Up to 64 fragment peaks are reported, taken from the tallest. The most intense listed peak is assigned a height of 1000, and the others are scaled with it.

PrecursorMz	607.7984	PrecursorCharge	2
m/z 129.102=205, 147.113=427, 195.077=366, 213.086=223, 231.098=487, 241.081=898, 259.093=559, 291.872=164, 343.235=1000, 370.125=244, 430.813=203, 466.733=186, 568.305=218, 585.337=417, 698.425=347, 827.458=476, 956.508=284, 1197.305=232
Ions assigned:
- 129.102: y1-H2O
- 147.113: y1
- 231.098: a2
- 241.081: b2-H2O
- 259.093: b2
- 343.235: y3
- 370.125: b3-H2O
- 568.305: y5-NH3
- 585.337: y5
- 698.425: y6
- 827.458: y7
- 956.508: y8
Suggested sequence: EEEEINQPVK (99%)
PTMs: none
Molecular formula: C51H83N13O21
Backbone bonds with an ion: 6 of 9
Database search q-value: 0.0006
Residues whose order the peaks leave open: N6-Q7, P8-V9

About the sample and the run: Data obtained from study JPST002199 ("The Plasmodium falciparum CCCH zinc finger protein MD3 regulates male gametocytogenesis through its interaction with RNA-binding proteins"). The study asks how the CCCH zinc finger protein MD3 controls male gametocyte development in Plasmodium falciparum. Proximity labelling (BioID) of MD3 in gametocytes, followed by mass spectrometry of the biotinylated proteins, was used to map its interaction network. Experimental condition: organism: Plasmodium falciparum. Protease used: trypsin. Precursor fragmentation: HCD.